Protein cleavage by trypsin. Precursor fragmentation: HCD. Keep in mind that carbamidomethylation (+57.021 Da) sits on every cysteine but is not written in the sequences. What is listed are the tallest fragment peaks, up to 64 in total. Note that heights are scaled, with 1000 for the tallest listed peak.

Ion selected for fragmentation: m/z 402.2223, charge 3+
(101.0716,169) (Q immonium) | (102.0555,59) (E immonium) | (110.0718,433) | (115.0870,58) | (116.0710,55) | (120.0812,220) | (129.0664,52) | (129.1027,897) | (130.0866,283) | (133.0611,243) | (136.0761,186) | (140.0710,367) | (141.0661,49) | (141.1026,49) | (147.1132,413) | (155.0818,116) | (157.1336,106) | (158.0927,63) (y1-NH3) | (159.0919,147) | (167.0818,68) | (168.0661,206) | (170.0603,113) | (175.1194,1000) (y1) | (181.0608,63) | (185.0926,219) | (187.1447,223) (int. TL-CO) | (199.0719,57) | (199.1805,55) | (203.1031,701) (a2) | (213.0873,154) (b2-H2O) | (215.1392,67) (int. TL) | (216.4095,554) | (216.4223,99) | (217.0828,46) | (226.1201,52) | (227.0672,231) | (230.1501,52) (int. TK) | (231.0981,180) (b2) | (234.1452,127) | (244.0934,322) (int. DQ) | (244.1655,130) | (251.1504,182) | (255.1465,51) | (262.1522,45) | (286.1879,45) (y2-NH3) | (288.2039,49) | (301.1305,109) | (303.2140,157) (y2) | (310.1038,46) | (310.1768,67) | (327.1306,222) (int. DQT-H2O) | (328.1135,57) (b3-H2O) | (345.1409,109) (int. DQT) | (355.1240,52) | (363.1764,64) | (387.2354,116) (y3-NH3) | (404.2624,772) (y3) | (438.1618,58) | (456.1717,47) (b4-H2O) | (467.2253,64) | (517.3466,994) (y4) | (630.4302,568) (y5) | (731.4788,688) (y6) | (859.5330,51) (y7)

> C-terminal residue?
R, arginine.

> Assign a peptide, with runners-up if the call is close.
TEDQTLITKR
Chance of being right: 0.99